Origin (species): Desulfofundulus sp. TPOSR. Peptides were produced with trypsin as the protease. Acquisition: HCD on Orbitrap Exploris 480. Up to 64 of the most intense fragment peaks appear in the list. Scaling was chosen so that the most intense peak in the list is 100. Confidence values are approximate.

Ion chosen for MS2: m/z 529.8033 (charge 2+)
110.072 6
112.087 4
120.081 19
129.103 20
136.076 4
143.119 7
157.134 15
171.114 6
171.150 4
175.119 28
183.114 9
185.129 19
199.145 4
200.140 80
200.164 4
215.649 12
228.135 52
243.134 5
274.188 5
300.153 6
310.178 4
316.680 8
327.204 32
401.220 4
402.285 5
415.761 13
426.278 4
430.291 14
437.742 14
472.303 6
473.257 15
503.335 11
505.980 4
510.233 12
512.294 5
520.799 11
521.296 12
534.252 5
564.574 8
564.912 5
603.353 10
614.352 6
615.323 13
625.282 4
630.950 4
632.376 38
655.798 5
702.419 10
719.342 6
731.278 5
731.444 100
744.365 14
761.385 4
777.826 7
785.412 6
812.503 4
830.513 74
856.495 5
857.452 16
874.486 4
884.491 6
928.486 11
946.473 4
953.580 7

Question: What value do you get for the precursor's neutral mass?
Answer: Mass (neutral) 1057.592 Da, computed as (m/z − 1.00728) × 2.

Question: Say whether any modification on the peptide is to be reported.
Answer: None to report.

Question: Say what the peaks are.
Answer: y(1) +R (175.119), y(2) +V (274.188), y(3) +R (430.291), y(5) 2+ +SD (316.680), y(6) +E (761.385), y(7) +L (874.486), y(7) 2+ (437.742), y(8) 2+ +A (473.257), b(2) +LA (185.129), b(7) (785.412), b(8) +V (884.491), y(5)-NH3 (615.323), y(6)-NH3 (744.365), y(7)-NH3 (857.452), y(8)-NH3 (928.486), a(2) (157.134), a(8) (856.495), precursor-H2O 2+ (520.799), precursor-NH3 2+ (521.296), imm(R-NH3) (112.087)

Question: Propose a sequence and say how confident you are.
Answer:
#1 LALESDRVR - 0.99